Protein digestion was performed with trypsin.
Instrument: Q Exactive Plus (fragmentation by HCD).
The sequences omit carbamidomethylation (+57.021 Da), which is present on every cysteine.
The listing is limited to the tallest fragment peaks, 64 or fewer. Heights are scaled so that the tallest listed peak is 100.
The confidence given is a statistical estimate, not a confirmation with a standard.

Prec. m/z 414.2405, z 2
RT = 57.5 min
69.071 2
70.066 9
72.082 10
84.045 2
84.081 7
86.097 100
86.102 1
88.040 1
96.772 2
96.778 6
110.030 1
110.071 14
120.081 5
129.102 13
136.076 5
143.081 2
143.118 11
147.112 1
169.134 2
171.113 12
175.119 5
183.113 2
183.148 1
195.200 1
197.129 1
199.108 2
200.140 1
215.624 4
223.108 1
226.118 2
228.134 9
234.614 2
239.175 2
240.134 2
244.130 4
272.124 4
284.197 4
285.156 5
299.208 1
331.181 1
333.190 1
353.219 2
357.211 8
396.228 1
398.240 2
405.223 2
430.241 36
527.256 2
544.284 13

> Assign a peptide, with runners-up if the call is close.
- IGLNPTGR (prob. 95%)

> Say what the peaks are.
70.066,imm. P
86.097,imm. L/I
143.118,a(2)
171.113,b(2)
175.119,y(1)
199.108,internal-PT
200.140,internal-LN-CO
215.624,y(4)²⁺
228.134,internal-LN
284.197,b(3)
285.156,internal-GLN
333.190,y(3)
398.240,b(4)
430.241,y(4)
527.256,y(5)-NH3
544.284,y(5)

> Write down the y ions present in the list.
y1, y3, y4 and y5.

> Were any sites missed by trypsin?
None.

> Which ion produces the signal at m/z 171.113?
The signal at m/z 171.113 corresponds to b(2), namely the first 2 residues (IG), charge 1+.

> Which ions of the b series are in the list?
b2, b3 and b4.